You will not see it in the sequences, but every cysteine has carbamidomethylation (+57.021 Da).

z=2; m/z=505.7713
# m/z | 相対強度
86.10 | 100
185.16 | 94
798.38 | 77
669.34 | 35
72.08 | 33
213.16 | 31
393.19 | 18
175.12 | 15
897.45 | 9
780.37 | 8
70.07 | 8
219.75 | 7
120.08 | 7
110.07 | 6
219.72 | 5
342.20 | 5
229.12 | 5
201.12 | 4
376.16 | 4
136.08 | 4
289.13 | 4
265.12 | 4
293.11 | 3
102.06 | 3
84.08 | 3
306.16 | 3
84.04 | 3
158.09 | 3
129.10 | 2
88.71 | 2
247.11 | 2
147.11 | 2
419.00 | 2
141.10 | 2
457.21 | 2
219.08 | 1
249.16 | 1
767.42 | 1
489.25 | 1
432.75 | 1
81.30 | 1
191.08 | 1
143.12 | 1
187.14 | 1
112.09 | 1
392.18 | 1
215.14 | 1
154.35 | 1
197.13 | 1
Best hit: LVEYLSMR - confident, 99%
Modified residues: none
Formula: C45H75N11O13S
Calculated monoisotopic mass: 1009.5267 Da
Error: +1.4 ppm
Explained intensity: 89%
Bond coverage: 6 of 7
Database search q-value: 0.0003
Observed mass: 1009.528 Da
Residues the ladder does not order: Y4-L5
Peak labels:
m/z 175.12: y1 +R
m/z 306.16: y2 +M
m/z 393.19: y3 +S
m/z 669.34: y5 +YL
m/z 798.38: y6 +E
m/z 897.45: y7 +V
m/z 213.16: b2 +LV
m/z 342.20: b3 +E
m/z 158.09: y1-NH3
m/z 289.13: y2-NH3
m/z 376.16: y3-NH3
m/z 489.25: y4-NH3
m/z 780.37: y6-H2O
m/z 185.16: a2
m/z 191.08: internal SM-CO
m/z 201.12: internal LS
m/z 219.08: internal SM
m/z 229.12: internal VE
m/z 265.12: internal EY-CO
m/z 293.11: internal EY
m/z 392.18: internal VEY
m/z 72.08: imm. V
m/z 84.04: imm. E-H2O
m/z 86.10: imm. L/I
m/z 102.06: imm. E
m/z 112.09: imm. R-NH3
m/z 136.08: imm. Y

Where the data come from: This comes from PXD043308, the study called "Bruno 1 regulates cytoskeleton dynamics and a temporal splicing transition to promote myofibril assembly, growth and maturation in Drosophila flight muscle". The sample material stems from Drosophila melanogaster. The sample: material: flight muscle. The protease used was trypsin. These are HCD spectra acquired on Q Exactive HF.